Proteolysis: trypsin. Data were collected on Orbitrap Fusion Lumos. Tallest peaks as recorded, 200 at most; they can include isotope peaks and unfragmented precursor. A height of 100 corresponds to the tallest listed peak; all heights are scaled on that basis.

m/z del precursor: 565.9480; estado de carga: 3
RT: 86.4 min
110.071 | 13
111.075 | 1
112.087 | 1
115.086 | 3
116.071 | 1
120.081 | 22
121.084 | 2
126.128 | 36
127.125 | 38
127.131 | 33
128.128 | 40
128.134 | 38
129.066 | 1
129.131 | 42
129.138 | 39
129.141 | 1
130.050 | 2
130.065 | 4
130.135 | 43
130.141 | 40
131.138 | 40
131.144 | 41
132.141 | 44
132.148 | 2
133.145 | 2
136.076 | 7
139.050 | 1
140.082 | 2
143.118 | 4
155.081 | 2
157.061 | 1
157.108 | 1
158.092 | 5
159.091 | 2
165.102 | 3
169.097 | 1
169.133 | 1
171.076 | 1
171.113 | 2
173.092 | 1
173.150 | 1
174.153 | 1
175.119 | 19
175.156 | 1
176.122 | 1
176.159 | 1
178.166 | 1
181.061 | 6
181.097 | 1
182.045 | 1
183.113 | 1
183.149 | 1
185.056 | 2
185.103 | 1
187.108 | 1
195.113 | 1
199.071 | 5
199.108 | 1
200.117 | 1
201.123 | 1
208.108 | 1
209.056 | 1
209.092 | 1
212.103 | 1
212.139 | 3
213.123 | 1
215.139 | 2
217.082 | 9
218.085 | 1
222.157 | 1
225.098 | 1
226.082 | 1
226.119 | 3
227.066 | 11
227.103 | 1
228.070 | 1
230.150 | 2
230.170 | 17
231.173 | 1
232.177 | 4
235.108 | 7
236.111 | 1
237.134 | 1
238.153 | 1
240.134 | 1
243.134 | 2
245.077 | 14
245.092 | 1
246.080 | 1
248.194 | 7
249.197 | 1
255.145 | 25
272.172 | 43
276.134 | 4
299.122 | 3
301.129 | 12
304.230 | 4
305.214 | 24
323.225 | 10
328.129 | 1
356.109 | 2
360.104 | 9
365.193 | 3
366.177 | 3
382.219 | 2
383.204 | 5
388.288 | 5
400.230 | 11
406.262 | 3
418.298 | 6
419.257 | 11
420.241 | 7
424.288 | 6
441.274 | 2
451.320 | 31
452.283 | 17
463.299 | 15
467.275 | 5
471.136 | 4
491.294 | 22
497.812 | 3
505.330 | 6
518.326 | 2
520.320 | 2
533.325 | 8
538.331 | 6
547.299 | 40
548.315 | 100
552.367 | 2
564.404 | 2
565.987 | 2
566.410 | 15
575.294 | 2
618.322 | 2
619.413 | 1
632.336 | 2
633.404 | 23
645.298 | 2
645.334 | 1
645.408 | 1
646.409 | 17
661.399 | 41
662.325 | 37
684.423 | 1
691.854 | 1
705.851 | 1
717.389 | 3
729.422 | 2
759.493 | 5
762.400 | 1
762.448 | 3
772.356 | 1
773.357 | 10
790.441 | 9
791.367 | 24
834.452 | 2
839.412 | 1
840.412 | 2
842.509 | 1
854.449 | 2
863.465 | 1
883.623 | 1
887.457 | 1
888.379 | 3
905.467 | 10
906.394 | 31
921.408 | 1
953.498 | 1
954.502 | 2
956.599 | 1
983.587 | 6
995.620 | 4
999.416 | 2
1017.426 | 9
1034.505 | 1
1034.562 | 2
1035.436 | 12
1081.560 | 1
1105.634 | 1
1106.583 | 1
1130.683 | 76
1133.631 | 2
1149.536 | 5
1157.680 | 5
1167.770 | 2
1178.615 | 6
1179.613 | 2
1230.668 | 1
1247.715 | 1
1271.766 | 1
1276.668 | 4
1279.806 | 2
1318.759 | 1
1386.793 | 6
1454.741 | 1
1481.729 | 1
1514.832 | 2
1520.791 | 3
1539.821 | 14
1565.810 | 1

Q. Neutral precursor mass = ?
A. Subtract 1.00728 from the m/z and multiply the result by 3: 1694.822 Da.

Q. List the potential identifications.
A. (+304.21)-WGLEDEDFQPR
Confidence: almost certain, 99%

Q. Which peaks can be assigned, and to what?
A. 548.315 [b_2], 132.141 [tag reporter], 130.135 [tag reporter], 272.172 [y_2], 129.131 [tag reporter], 131.144 [tag reporter], 661.399 [b_3], 130.141 [tag reporter], 131.138 [tag reporter], 128.128 [tag reporter], 547.299 [y_4], 129.138 [tag reporter], 127.125 [tag reporter], 128.134 [tag reporter], 662.325 [y_5], 126.128 [tag reporter], 127.131 [tag reporter], 906.394 [y_7], 255.145 [y_2-NH3], 791.367 [y_6], 305.214 [whole tag], 633.404 [a_3], 491.294 [b_1], 120.081 [Imm-F], 175.119 [y_1], 463.299 [a_1], 245.077 [internal-ED], 1035.436 [y_8], 227.066 [internal-ED-H2O], 400.230 [y_3], 773.357 [y_6-H2O], 905.467 [b_5], 1017.426 [y_8-H2O], 217.082 [internal-ED-CO], 790.441 [b_4], 360.104 [internal-DED], 1149.536 [b_7], 158.092 [y_1-NH3], 383.204 [y_3-NH3], 276.134 [internal-FQ], 143.118 [internal-GL-CO], 762.448 [a_4], 888.379 [y_7-H2O], 226.119 [internal-QP], 382.219 [y_3-H2O], 520.320 [a_2], 132.148 [tag reporter], 159.091 [Imm-W], 243.134 [internal-LE], 645.298 [y_5-NH3], 121.084 [Imm-F+i], 171.113 [internal-GL], 215.139 [internal-LE-CO], 133.145 [tag reporter], 176.122 [y_1+i], 157.108 [y_1-H2O], 112.087 [Imm-R-NH3], 246.080 [internal-ED+i], 228.070 [internal-ED-H2O+i], 218.085 [internal-ED-CO+i], 887.457 [b_5-H2O], 129.141 [tag reporter], 1034.505 [b_6]